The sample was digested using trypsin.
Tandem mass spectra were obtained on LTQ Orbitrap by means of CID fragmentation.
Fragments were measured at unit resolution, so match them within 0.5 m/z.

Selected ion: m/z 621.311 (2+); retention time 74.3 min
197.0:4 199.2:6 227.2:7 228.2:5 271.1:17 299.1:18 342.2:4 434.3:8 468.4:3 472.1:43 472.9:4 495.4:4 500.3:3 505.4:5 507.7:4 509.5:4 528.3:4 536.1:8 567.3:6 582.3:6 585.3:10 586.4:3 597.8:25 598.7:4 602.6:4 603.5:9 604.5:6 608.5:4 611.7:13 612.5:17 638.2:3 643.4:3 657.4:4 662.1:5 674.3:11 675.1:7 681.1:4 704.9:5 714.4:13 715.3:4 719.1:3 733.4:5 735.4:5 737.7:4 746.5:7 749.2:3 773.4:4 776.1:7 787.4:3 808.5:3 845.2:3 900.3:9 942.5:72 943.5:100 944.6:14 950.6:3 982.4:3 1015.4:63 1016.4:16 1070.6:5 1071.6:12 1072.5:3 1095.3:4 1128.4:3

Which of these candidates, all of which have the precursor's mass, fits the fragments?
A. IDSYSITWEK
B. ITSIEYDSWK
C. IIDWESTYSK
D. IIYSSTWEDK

C, namely IIDWESTYSK.

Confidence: fairly confident
Ion assignments: y8 (1015.4), prec-H2O²⁺ (612.5), y8+i (1016.4), y6 (714.4), y5 (585.3), y7 (900.3), b2 (227.2), y5-H2O (567.3), a2 (199.2), b5 (657.4), y6+i (715.3), b3 (342.2), b4 (528.3), y5+i (586.4), y9 (1128.4), a4 (500.3)